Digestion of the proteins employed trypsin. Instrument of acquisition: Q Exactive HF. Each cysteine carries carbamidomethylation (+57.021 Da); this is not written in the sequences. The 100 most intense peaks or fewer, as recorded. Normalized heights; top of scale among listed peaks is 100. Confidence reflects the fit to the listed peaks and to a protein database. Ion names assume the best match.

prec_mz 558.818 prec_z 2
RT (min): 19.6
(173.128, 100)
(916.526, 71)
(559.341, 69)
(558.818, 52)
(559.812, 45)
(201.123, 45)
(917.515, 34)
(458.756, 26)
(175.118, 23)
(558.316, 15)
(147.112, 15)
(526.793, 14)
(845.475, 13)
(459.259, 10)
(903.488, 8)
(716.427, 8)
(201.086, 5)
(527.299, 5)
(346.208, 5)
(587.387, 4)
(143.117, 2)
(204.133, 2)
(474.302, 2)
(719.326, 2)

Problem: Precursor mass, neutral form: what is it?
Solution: M = (m/z − 1.00728) × 2 = 1115.621 Da.

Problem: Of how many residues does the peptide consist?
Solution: 11 amino acid residues.

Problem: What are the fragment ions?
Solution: y1+ = 147.112, y2+ = 204.133, y4+ = 346.208, y5+ = 474.302, y6+ = 587.387, y7+ = 716.427, y8+ = 845.475, y9++ = 458.756, b2+ = 201.123, a2+ = 173.128, precursor++ = 558.818, AE internal = 201.086, y9++ M+1 = 459.259

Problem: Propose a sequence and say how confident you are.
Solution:
- TVAEELKAAGK | 0.99

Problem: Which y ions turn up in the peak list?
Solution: y1, y2, y4, y5, y6, y7, y8 and y9.

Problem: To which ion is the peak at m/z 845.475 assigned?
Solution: m/z 845.475 is assigned as y8+, that is, the last 8 residues (EELKAAGK), charge 1+.